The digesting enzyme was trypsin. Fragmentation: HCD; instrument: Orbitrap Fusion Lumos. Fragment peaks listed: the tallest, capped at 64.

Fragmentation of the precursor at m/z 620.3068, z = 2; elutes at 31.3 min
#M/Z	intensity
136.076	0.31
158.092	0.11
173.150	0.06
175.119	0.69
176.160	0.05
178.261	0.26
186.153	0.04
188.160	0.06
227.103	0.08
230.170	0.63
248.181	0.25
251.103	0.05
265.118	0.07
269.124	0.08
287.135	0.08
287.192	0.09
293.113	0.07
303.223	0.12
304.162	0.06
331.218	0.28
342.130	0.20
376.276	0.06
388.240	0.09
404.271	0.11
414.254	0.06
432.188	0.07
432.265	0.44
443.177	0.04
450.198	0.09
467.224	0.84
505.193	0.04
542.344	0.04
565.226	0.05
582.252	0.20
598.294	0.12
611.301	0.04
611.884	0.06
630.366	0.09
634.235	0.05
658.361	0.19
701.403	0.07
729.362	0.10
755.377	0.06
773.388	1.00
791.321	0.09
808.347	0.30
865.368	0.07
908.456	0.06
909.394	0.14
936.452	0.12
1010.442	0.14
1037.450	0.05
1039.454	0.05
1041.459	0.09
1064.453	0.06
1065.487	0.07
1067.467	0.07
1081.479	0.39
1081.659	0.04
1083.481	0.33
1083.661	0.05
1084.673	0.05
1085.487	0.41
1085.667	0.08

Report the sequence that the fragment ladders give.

The precursor has m/z 620.3068 and charge 2+, which gives a neutral mass of 1238.599 Da.

Beginning at water plus a proton (19.018), read the y ions from the C-terminus:
y1 175.119: +156.101 = R
y2 304.162: +129.043 = E
y3 467.224: +163.062 = Y
y4 582.252: +115.028 = D
y6 808.347: +226.095 = possibly E + P
y7 909.394: +101.047 = T
Delta (MH+ - last y): 330.21 = T with the terminal +229.16

b series from the N-terminal end, starting value H+ (1.007):
b1 331.218: +330.211 = T with the terminal +229.16
b2 432.265: +101.047 = T
b4 658.361: +226.096 = possibly E + P
b5 773.388: +115.027 = D
b6 936.452: +163.064 = Y
b7 1065.487: +129.035 = E
Gap from the last b ion to MH+ - H2O: 156.11 = R

From these steps alone: [+229.1629]-TT[226.096 Da]DYER.

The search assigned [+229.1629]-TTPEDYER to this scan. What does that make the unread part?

PE weighs 226.095, for the gap of 226.096.
Total: 1238.598 Da calculated, 1238.599 Da from the precursor.

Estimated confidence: 99%
Assignments: y1 +R = 175.119; y2 +E = 304.162; y3 +Y = 467.224; y4 +D = 582.252; y6 +PE = 808.347; y7 +T = 909.394; b1 +[+229.1629]-T = 331.218; b2 +T = 432.265; b4 +PE = 658.361; b5 +D = 773.388; b6 +Y = 936.452; b7 +E = 1065.487; y1-NH3 = 158.092; y2-NH3 = 287.135; y3-NH3 = 450.198; y4-NH3 = 565.226; y6-NH3 = 791.321; b2-H2O = 414.254; b5-H2O = 755.377; a1 = 303.223; a2 = 404.271; a4 = 630.366; a6 = 908.456; parent-H2O^2+ = 611.301; int(PE) = 227.103; int(YE-CO) = 265.118; int(YE) = 293.113; int(PED) = 342.130; int(TPED) = 443.177; int(PEDY) = 505.193; int(PEDYE) = 634.235; imm. Y = 136.076; cleaved tag = 230.170